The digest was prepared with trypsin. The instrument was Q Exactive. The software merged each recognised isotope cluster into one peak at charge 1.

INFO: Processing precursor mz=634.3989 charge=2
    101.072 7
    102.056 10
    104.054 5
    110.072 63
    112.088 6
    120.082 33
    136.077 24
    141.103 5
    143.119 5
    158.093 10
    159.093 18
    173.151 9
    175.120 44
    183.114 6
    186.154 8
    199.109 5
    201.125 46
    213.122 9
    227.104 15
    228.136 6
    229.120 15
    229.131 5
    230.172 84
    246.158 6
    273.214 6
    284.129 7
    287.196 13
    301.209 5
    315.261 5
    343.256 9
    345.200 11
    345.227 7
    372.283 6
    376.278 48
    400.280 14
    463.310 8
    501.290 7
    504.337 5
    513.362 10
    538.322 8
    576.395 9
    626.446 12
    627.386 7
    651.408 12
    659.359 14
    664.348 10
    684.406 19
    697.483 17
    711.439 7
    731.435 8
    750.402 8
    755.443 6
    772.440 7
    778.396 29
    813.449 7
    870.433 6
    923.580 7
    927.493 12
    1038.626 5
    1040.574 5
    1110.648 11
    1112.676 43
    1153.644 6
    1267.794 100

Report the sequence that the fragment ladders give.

The neutral mass of the precursor (m/z 634.3989, 2+) is 1266.783 Da.

The y ladder begins at 19.018 (water plus a proton) and is read from the C-terminus:
y1 175.120: +156.102 = R
y2 246.158: +71.038 = A
y3 345.227: +99.069 = V
y ion 755.443: +410.216 = a gap of unknown composition
Remainder from the last y ion to MH+: 512.35 = a gap of unknown composition

We read the b series from the N-terminus, starting from a proton (1.007):
b1 287.196: +286.189 = G with the terminal +229.16
b2 400.280: +113.084 = L/I
b3 513.362: +113.082 = L/I
b4 626.446: +113.084 = L/I
b5 697.483: +71.037 = A
b7 923.580: +226.097 = a gap, perhaps E + P
The last b ion falls 326.20 short of MH+ minus water, which corresponds to a gap of unknown composition

What the steps support is [TMT6plex]-GLLLA<226.097>VAR; they leave the rest open. Any L could be I.

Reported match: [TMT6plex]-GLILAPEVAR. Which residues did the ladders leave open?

226.097 Da is PE, whose residues add up to 226.095.
The whole peptide comes to 1266.786 Da, against 1266.783 measured.

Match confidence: 99%
Peak annotations: {"y(1)+": 175.120, "y(2)+": 246.158, "y(3)+": 345.227, "y(7)+": 755.443, "b(1)+": 287.196, "b(2)+": 400.280, "b(3)+": 513.362, "b(4)+": 626.446, "b(5)+": 697.483, "b(7)+": 923.580, "y(1)-NH3+": 158.093, "y(2)-NH3+": 229.131, "a(2)+": 372.283, "parent+": 1267.794, "imm. E": 102.056, "imm. R-NH3": 112.088, "cleaved tag": 230.172}